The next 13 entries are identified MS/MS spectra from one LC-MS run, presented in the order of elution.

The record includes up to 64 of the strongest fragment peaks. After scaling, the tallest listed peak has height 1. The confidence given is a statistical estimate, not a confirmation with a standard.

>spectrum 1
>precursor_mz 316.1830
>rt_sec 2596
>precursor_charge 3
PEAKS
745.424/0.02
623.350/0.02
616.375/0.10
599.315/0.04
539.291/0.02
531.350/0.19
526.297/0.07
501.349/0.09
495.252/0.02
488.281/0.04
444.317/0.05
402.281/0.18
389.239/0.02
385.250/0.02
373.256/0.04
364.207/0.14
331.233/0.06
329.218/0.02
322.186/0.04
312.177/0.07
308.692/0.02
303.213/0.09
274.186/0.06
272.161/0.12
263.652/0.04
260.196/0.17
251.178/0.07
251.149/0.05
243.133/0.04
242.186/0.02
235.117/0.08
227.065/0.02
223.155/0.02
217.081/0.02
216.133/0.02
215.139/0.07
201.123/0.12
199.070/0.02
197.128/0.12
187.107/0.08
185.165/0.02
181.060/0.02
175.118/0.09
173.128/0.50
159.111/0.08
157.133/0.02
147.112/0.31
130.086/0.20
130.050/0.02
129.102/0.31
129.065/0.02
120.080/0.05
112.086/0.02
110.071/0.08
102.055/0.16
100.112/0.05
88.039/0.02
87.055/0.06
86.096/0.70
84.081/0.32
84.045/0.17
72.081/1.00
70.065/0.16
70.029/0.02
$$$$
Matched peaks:
- 72.081: imm(V)
- 84.045: imm(E-18)
- 84.081: imm(K-17)
- 86.096: imm(L/I)
- 88.039: imm(D)
- 102.055: imm(E)
- 112.086: imm(R-17)
- 129.102: y1-18
- 130.086: y1-17
- 147.112: y1
- 173.128: a2
- 201.123: b2
- 215.139: int. LE-28
- 243.133: int. LE
- 251.178: y4^2
- 303.213: y2
- 308.692: y5^2
- 364.207: y6-18^2
- 385.250: y3-17
- 402.281: y3
- 501.349: y4
- 616.375: y5
- 745.424: y6
Interpretation: SLEDVVRK selected as M+1
Confidence in the match: 0.99
Alternatives: -
Calculated monoisotopic mass: 944.5291 Da

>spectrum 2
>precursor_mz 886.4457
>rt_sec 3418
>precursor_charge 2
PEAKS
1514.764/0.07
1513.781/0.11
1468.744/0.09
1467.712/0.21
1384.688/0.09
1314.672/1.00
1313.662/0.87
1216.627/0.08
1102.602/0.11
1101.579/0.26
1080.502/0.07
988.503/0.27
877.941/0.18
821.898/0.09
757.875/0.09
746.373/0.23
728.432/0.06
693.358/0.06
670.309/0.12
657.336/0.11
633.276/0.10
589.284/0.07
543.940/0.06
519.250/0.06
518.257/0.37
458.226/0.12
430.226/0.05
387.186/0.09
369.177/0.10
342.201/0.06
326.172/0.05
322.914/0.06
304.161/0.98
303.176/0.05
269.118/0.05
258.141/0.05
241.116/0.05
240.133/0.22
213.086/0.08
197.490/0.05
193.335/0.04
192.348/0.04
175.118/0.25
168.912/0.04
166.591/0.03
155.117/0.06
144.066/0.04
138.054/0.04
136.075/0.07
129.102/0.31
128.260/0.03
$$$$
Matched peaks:
- 175.118: y1
- 213.086: int. PD
- 240.133: b2-18
- 241.116: b2-17
- 258.141: b2
- 304.161: y2
- 326.172: int. PDI
- 369.177: b3-18
- 387.186: b3
- 430.226: a4
- 458.226: b4
- 518.257: y4
- 633.276: y5
- 657.336: y11^2
- 670.309: b6
- 746.373: y6
- 821.898: y14^2
- 988.503: y8
- 1101.579: y9
- 1216.627: y10
- 1313.662: y11
- 1314.672: y11 isotope
- 1384.688: y12
- 1467.712: b13
Interpretation: KEEAPDINKLDVDER selected as M+1
Confidence in the match: 0.99
Alternatives: -
Calculated monoisotopic mass: 1769.8796 Da

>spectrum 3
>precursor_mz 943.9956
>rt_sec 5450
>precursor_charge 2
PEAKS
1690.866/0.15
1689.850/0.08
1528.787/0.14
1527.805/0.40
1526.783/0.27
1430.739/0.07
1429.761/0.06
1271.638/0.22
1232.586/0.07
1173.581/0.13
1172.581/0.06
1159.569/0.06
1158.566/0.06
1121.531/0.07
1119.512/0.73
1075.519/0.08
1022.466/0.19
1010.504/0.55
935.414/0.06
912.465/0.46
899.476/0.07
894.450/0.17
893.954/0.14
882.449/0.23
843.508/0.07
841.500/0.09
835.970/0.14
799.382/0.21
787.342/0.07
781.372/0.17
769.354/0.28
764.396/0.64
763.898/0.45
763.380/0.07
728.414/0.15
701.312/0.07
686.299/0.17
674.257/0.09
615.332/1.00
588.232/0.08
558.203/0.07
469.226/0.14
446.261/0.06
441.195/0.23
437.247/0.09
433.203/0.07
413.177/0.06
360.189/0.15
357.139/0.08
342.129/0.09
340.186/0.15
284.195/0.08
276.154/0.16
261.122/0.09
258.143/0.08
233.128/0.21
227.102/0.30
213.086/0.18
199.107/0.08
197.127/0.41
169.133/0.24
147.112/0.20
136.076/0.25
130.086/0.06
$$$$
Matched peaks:
- 130.086: y1-17
- 136.076: imm(Y)
- 147.112: y1
- 169.133: a2
- 197.127: b2
- 258.143: y2-18
- 276.154: y2
- 340.186: int. IPE
- 342.129: int. PED
- 360.189: b3
- 469.226: int. PEIE
- 558.203: int. PEDSE
- 615.332: y5
- 686.299: int. PEDSEK
- 701.312: b6
- 728.414: y6
- 763.898: y13^2
- 764.396: y13^2 isotope
- 841.500: y7
- 893.954: y15^2
- 894.450: y15^2 isotope
- 1158.566: b10
- 1159.569: b10 isotope
- 1271.638: b11
- 1526.783: y13
- 1689.850: y14
- 1690.866: y14 isotope
Interpretation: VPYPEDSEKLIPEIEK selected as M+1
Confidence in the match: 0.99
Alternatives: -
Calculated monoisotopic mass: 1884.9721 Da

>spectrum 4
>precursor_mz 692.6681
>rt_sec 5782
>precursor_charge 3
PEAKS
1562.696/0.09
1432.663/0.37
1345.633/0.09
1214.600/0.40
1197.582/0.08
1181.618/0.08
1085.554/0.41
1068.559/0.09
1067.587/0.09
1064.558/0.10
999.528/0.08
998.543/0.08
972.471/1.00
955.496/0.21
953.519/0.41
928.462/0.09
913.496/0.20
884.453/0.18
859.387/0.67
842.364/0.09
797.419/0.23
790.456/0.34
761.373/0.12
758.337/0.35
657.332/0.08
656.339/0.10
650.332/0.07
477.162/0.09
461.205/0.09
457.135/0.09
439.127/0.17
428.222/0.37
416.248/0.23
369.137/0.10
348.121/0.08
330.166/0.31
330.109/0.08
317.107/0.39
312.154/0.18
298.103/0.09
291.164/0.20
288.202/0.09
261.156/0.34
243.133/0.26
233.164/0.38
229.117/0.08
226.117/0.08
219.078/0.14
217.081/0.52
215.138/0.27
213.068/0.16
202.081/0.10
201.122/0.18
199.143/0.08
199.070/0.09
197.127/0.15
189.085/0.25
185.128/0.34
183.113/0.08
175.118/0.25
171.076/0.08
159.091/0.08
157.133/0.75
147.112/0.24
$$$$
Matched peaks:
- 147.112: y1
- 157.133: a2
- 185.128: b2
- 291.164: y3
- 312.154: int. LSE-18
- 330.109: int. ESM-18
- 330.166: int. LSE
- 348.121: int. ESM
- 428.222: y4
- 461.205: int. LESM
- 477.162: int. ESME
- 758.337: y7
- 842.364: y8-17
- 859.387: y8
- 972.471: y9
- 1085.554: y10
- 1214.600: y11
- 1345.633: y12
- 1432.663: y13
Interpretation: ALSELESMEILTNSEHGSK selected as M+1
Confidence in the match: 0.99
Alternatives: -
Calculated monoisotopic mass: 2073.9888 Da

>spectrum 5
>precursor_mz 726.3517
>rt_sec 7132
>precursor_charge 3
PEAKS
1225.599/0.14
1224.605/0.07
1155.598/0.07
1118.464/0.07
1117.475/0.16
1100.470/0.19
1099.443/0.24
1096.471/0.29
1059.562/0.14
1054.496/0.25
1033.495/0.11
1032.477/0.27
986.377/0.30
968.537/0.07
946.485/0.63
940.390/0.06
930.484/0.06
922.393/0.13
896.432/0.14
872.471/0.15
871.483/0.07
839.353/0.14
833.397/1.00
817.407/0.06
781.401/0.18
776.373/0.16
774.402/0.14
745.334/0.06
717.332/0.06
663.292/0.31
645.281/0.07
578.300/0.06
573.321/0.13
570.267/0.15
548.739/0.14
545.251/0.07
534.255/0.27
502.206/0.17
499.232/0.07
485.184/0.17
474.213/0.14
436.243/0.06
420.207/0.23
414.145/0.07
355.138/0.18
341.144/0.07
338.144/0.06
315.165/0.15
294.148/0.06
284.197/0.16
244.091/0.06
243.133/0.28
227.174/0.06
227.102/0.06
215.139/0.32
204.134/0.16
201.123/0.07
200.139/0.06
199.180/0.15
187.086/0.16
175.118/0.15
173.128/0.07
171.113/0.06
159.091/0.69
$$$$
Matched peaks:
- 159.091: imm(W)
- 171.113: int. LG
- 199.180: int. LI-28
- 204.134: y2
- 215.139: int. LE-28
- 227.174: int. LI
- 243.133: int. LE
- 244.091: int. EN
- 284.197: int. ILG
- 315.165: y3-18
- 338.144: int. AEH
- 355.138: b3-18
- 414.145: int. EHM[+15.9949]
- 420.207: y4
- 502.206: b4-18
- 534.255: y5
- 645.281: y6-18
- 663.292: y6
- 776.373: y7
- 833.397: y8
- 839.353: b7-18
- 940.390: b8-64
- 946.485: y9
- 986.377: b8-18
- 1059.562: y10
- 1117.475: b9
Interpretation: EGWFAEHM[+15.9949]LILGLENSEGK selected as M+1
Confidence in the match: 0.90
Alternatives: -
Calculated monoisotopic mass: 2175.0307 Da

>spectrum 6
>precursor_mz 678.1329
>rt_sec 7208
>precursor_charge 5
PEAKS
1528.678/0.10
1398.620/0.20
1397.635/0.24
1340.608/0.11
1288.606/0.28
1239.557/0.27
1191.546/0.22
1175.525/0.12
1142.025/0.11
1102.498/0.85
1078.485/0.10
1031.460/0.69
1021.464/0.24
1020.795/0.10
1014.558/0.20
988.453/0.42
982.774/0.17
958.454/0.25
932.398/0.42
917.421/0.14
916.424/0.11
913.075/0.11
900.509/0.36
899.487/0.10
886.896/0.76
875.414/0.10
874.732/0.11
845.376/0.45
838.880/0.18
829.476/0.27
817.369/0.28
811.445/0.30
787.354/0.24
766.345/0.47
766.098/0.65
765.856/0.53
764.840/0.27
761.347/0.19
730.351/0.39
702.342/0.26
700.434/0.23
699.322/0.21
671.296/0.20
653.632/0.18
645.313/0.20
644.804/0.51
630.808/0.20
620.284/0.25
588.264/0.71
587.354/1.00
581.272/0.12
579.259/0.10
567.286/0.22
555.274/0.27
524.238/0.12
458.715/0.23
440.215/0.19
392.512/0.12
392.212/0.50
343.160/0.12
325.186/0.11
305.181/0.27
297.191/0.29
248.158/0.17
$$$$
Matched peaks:
- 248.158: y2
- 305.181: y3
- 325.186: int. IPGG
- 343.160: y6-17^2
- 392.212: y4
- 440.215: int. PGGID
- 555.274: y5
- 620.284: y11^2
- 671.296: int. PFMGTH
- 699.322: y13^2
- 702.342: y6
- 761.347: y20^3
- 764.840: y14^2
- 817.369: y7
- 886.896: y16^2
- 932.398: y8
- 988.453: y27^3
- 1020.795: y28^3
- 1031.460: y9
- 1102.498: y10
- 1239.557: y11
- 1340.608: y12
- 1397.635: y13
- 1528.678: y14
Interpretation: LVIPGGIDTHTHMQLPFMGTHAVDDFYSGTK selected as M+1
Confidence in the match: 0.95
Alternatives: -
Calculated monoisotopic mass: 3384.6271 Da

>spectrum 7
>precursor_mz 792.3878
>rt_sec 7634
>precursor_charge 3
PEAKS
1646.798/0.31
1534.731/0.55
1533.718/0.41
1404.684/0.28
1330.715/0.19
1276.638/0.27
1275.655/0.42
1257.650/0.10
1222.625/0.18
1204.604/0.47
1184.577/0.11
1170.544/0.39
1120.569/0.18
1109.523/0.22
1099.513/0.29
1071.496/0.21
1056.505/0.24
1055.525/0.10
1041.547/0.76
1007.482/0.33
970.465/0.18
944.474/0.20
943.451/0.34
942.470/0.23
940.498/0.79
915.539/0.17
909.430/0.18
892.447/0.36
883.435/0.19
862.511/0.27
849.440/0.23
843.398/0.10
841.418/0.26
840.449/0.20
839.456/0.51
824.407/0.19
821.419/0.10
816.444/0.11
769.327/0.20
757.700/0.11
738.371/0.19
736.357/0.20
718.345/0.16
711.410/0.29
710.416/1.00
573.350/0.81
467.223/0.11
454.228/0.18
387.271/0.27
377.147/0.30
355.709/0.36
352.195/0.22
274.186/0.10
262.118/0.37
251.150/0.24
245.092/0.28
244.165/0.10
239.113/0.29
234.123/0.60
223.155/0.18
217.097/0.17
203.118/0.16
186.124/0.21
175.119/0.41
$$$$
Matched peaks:
- 175.119: y1
- 223.155: int. HL-28
- 234.123: a2
- 239.113: int. TH
- 245.092: b2-17
- 251.150: int. HL
- 262.118: b2
- 274.186: y2
- 352.195: int. LTH
- 355.709: y5^2
- 377.147: b3
- 387.271: y3
- 467.223: int. DLTH
- 573.350: y4
- 710.416: y5
- 824.407: b7-17
- 839.456: y6
- 841.418: b7
- 883.435: y14-18^2
- 892.447: y14^2
- 940.498: y7
- 942.470: a8
- 970.465: b8
- 1041.547: y8
- 1099.513: b9
- 1170.544: b10
- 1204.604: y9
- 1257.650: y10-18
- 1275.655: y10
- 1404.684: y11
- 1533.718: y12
- 1534.731: y12 isotope
- 1646.798: y13
Interpretation: NFDLTHLEEAYTTEHWLVR selected as M+1
Confidence in the match: 0.99
Alternatives: -
Calculated monoisotopic mass: 2373.1390 Da

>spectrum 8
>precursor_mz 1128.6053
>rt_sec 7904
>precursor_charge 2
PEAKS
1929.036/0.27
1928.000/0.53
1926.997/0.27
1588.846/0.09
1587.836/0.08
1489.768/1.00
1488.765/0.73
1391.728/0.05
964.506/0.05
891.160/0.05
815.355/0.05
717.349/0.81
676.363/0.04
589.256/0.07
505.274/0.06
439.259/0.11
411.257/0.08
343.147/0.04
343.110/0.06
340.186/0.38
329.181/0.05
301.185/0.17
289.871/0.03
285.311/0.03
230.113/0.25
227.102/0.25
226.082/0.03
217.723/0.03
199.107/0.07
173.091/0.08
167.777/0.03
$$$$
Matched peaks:
- 173.091: b2
- 199.107: int. PE-28
- 227.102: int. PE
- 230.113: b3
- 301.185: a4
- 329.181: b4
- 340.186: int. PEL
- 505.274: y4
- 717.349: y6
- 815.355: y7-17
- 1391.728: y12
- 1488.765: y13
- 1489.768: y13 isotope
- 1587.836: y14
- 1588.846: y14 isotope
- 1926.997: y17
- 1928.000: y17 isotope
Interpretation: TAGVPELVPLFVTVDPDRDSK selected as M+1
Confidence in the match: 0.90
Alternatives: -
Calculated monoisotopic mass: 2254.1845 Da

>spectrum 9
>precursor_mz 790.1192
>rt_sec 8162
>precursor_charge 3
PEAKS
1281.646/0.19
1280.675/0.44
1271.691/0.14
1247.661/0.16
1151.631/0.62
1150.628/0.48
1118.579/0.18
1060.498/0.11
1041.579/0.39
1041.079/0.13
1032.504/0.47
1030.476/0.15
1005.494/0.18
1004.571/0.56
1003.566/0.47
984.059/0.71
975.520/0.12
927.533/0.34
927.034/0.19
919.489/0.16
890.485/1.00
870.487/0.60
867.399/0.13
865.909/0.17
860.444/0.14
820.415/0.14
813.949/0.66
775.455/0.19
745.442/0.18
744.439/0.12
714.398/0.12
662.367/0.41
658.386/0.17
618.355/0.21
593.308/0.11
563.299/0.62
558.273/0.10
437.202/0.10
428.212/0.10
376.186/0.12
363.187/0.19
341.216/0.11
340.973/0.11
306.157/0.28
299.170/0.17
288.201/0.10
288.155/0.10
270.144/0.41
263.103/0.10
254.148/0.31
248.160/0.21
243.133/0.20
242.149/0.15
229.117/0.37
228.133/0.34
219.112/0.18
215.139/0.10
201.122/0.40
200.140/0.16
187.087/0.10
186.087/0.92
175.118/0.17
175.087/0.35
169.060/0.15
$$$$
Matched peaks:
- 175.118: y1
- 242.149: int. IAG
- 270.144: b3-18
- 288.155: b3
- 341.216: int. LLN
- 618.355: y6
- 714.398: y14^2
- 813.949: y16^2
- 820.415: y8
- 870.487: y17^2
- 919.489: y9
- 927.034: y18^2
- 927.533: y18^2 isotope
- 984.059: y19^2
- 1271.691: y13
Interpretation: SSLLNLIAQRPAAIVSDIAGTTR selected as M+1
Confidence in the match: 0.98
Alternatives: -
Calculated monoisotopic mass: 2366.3282 Da

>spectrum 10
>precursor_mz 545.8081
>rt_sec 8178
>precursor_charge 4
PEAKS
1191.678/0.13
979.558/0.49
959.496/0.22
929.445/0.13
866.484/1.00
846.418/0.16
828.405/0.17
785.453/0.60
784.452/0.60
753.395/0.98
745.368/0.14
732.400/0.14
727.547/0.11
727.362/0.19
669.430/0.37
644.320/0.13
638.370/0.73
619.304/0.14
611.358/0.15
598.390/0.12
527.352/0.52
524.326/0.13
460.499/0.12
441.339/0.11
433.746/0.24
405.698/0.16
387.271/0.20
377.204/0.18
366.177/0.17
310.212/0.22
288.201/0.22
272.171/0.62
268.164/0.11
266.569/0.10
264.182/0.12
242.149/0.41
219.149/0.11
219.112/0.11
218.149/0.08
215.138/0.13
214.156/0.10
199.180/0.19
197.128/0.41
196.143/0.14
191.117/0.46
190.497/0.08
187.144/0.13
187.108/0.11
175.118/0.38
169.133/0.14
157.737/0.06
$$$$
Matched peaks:
- 175.118: y1
- 187.144: int. TL-28
- 197.128: int. TL-18
- 214.156: int. LQ-28
- 215.138: int. TL
- 242.149: int. LQ
- 288.201: y2
- 377.204: y6^2
- 387.271: y3
- 433.746: y7^2
- 524.326: y4
- 638.370: y5
- 644.320: b6
- 727.362: b7-18
- 745.368: b7
- 753.395: y6
- 828.405: b8-18
- 846.418: b8
- 866.484: y7
- 959.496: b9
- 979.558: y8
Interpretation: DGTKIETTLLQIIDNHVIR selected as M+1
Confidence in the match: 0.98
Alternatives: -
Calculated monoisotopic mass: 2178.2008 Da

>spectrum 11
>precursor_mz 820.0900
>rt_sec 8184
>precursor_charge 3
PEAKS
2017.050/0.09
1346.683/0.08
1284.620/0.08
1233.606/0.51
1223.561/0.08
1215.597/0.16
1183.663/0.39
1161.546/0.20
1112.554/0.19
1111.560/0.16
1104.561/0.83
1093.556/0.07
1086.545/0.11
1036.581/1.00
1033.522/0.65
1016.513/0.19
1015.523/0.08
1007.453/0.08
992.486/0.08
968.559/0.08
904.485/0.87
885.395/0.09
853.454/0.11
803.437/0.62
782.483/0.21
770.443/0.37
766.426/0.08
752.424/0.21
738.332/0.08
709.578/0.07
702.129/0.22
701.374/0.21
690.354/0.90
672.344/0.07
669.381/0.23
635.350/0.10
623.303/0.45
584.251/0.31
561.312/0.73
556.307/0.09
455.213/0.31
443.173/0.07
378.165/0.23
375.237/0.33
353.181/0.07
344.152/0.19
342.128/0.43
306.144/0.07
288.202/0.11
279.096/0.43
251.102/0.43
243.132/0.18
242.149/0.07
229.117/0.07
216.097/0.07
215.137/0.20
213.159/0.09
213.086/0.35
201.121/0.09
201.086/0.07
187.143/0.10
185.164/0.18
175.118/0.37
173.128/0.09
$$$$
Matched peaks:
- 173.128: int. SI-28
- 175.118: y1
- 185.164: a2
- 187.143: int. LT-28
- 201.086: int. EA
- 201.121: int. SI
- 213.086: int. PD
- 213.159: b2
- 215.137: int. LT
- 216.097: int. SQ
- 242.149: int. QL
- 243.132: int. EL
- 288.202: y2
- 342.128: int. PDE
- 344.152: int. SQQ
- 375.237: y3
- 443.173: int. TPDE
- 455.213: int. PDEL
- 556.307: b5
- 561.312: y4
- 584.251: int. PDELE
- 672.344: y5-18
- 690.354: y5
- 752.424: b7-18
- 770.443: b7
- 803.437: y6
- 904.485: y7
- 1033.522: y8
- 1086.545: y9-18
- 1093.556: b10-18
- 1104.561: y9
- 1111.560: b10
- 1112.554: b10 isotope
- 1215.597: y10-18
- 1233.606: y10
- 1346.683: y11
Interpretation: LVSQQLTPDELEAETLEWSIR selected as M+1
Confidence in the match: 0.99
Alternatives: -
Calculated monoisotopic mass: 2456.2435 Da

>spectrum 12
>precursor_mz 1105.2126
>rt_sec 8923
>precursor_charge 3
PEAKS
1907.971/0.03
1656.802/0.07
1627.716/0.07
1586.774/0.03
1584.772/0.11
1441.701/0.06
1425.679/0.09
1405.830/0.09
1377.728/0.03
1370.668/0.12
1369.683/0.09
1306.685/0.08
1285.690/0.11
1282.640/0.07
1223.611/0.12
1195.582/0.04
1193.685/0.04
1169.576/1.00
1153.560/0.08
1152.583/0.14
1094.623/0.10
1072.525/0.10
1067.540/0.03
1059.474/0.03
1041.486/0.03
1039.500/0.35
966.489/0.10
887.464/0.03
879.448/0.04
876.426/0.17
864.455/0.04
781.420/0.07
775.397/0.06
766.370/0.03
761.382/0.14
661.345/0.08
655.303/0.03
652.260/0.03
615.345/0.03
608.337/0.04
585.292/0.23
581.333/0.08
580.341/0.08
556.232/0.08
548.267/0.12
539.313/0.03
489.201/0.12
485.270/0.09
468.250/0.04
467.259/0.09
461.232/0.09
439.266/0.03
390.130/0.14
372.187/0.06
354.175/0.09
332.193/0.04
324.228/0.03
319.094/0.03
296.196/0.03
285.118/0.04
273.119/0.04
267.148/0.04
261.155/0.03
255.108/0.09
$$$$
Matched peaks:
- 255.108: b3-18
- 261.155: y2
- 273.119: b3
- 324.228: int. LLP
- 332.193: y3
- 354.175: b4-18
- 372.187: b4
- 461.232: y4
- 467.259: b5-18
- 468.250: b5-17
- 485.270: b5
- 548.267: y5
- 556.232: int. PANTGD
- 580.341: b6-18
- 581.333: b6-17
- 661.345: y6
- 775.397: y7
- 876.426: y8
- 1039.500: y9
- 1152.583: y10
- 1223.611: y11
- 1370.668: y12
- 1441.701: y13
- 1656.802: b17
Interpretation: GNTVLLPANTGDVSSMVSQAM[+15.9949]AIYTNLSEANK selected as M+1
Confidence in the match: 0.90
Alternatives: GNTVLLPAN[+0.9840]TGDVSSMVSQAM[+15.9949]AIYTNLSEANK (0.05)
Calculated monoisotopic mass: 3311.6014 Da

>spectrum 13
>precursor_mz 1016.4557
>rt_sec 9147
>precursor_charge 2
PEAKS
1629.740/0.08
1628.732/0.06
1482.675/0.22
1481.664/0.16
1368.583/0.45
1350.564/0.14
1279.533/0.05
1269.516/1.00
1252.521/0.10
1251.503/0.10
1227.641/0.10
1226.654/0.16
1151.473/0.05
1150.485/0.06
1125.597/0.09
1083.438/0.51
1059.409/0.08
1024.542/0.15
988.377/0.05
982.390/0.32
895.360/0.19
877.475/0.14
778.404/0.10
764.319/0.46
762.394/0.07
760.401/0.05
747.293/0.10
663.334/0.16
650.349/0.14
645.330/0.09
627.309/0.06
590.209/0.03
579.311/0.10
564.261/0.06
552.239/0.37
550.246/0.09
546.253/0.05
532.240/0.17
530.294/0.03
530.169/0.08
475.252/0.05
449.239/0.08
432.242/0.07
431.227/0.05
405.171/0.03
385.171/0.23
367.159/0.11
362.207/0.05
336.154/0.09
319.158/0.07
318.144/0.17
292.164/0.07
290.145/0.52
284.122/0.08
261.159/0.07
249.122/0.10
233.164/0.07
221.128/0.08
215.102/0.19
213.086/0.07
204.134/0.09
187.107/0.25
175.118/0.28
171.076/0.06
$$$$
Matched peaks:
- 175.118: y1
- 187.107: a2
- 213.086: int. PD
- 215.102: b2
- 221.128: int. TF-28
- 233.164: int. FL-28
- 249.122: int. TF
- 261.159: int. FL
- 284.122: b3-18
- 290.145: y2
- 318.144: int. STF-18
- 336.154: int. STF
- 362.207: int. TFL
- 385.171: b4-18
- 405.171: y3
- 449.239: int. STFL
- 532.240: b5-18
- 550.246: b5
- 552.239: y4
- 590.209: int. PDFDD
- 663.334: b6
- 747.293: y6-17
- 762.394: b7
- 764.319: y6
- 895.360: y7
- 982.390: y8
- 1083.438: y9
- 1251.503: y10-18
- 1269.516: y10
- 1350.564: y11-18
- 1368.583: y11
- 1481.664: y12
- 1482.675: y12 isotope
- 1628.732: y13
- 1629.740: y13 isotope
Interpretation: DVSTFLVWTSMPDFDDR selected as M+1
Confidence in the match: 0.99
Alternatives: -
Calculated monoisotopic mass: 2029.9091 Da

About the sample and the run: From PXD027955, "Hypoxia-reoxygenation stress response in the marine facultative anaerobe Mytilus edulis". The sample was taken from Mytilus edulis. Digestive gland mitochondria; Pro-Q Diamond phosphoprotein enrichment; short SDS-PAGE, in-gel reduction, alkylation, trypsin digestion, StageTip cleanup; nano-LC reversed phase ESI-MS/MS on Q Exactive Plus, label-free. The sample: material: digestive gland mitochondria; extract: phosphoprotein enrichment; treatment: hypoxia-reoxygenation (10 min anoxia, 15 min reoxygenation). Cleaved with trypsin.